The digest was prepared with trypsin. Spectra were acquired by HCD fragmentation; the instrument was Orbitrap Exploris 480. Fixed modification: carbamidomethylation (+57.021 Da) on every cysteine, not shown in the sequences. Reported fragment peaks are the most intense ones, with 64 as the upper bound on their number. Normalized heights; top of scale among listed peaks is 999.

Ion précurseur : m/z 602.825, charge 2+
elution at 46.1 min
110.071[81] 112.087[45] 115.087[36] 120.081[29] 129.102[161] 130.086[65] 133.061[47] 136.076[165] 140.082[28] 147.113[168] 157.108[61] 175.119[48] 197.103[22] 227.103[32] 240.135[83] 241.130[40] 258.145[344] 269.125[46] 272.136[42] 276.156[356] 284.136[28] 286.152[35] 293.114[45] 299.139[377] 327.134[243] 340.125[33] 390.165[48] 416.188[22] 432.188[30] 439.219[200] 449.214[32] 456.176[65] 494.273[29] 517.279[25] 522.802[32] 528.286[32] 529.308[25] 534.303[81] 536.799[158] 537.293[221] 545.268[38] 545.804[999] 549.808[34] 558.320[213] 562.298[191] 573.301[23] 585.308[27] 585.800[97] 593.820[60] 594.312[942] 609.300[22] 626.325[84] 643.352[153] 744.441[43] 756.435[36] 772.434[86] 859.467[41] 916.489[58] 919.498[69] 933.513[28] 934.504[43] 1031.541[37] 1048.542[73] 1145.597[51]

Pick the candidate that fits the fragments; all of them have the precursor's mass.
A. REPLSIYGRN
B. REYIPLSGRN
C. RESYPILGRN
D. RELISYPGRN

The answer is B. Count of matched b and y ions: 7 for A, 12 for B, 7 for C and 7 for D.

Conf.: high
Peak identities: Imm-R-NH3 (112.09), y(1) (133.06), Imm-Y (136.08), internal-LSG-H2O (240.14), internal-LSG (258.15), b(2)-NH3 (269.13), y(2)-NH3 (272.14), b(2) (286.15), y(4)-NH3 (416.19), b(3)-NH3 (432.19), b(3) (449.21), y(5)-H2O (528.29), a(4) (534.30), b(9)(2+) (536.80), b(4)-NH3 (545.27), b(4) (562.30), p-H2O(2+) (593.82), p-NH3(2+) (594.31), y(6)-NH3 (626.33), y(6) (643.35), a(6) (744.44), y(7) (756.44), b(6) (772.43), b(7) (859.47), b(8) (916.49), y(8) (919.50), y(9) (1048.54)